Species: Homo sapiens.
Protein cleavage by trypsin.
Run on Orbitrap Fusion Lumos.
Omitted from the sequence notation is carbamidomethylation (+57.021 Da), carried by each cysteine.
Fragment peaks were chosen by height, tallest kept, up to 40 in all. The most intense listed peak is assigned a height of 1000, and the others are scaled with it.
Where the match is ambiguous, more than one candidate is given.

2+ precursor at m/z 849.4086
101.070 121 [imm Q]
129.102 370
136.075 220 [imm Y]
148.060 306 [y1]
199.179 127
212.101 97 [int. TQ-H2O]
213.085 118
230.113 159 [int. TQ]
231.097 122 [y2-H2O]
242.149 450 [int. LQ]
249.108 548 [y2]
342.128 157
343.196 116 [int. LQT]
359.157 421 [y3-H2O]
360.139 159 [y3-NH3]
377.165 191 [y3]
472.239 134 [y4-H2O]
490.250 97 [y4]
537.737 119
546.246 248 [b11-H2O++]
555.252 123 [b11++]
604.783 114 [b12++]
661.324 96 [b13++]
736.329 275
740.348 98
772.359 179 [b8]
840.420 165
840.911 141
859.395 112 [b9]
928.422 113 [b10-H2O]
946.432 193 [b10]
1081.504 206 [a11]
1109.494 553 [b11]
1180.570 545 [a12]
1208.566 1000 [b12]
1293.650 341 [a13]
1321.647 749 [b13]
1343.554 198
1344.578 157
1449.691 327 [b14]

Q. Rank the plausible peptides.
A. GRTQGGSQSSYVLQTE
Match confidence: firm, 99%
Alternative assignments: none

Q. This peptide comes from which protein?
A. Semenogelin-2 (SEMG2, Q02383), residues 184 to 199.